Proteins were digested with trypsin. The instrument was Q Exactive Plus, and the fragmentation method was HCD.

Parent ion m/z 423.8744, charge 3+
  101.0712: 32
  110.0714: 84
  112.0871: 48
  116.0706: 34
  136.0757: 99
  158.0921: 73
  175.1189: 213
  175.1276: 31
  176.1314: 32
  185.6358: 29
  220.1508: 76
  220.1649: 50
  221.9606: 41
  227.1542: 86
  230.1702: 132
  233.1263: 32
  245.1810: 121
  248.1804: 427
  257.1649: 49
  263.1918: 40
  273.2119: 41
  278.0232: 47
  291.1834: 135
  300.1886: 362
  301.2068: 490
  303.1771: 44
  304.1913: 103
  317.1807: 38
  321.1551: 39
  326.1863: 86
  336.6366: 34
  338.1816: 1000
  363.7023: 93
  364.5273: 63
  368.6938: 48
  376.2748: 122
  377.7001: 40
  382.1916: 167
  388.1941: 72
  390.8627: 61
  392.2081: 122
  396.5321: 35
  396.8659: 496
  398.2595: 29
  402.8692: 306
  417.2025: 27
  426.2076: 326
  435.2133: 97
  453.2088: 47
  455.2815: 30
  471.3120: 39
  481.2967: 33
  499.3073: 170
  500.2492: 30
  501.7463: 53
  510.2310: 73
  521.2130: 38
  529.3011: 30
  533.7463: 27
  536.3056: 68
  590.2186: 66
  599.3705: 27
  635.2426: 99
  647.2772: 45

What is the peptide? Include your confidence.
[TMT6plex]-APTM[Oxidation]NGDYR
Confidence: very strong, 99%
Other contenders: none

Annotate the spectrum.
338.1816 y(2); 301.2068 b(1); 175.1189 y(1); 499.3073 b(3); 230.1702 intact tag; 136.0757 imm. Y; 158.0921 y(1)-NH3; 510.2310 y(4); 112.0871 imm. R-NH3; 453.2088 y(3); 273.2119 a(1); 321.1551 y(2)-NH3; 471.3120 a(3); 481.2967 b(3)-H2O; 398.2595 b(2)

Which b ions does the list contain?
b1, b2 and b3.

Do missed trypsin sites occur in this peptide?
No.

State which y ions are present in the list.
y1, y2, y3 and y4.

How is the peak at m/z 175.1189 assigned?
m/z 175.1189 is assigned as y(1), that is, the last residue (R), charge 1+.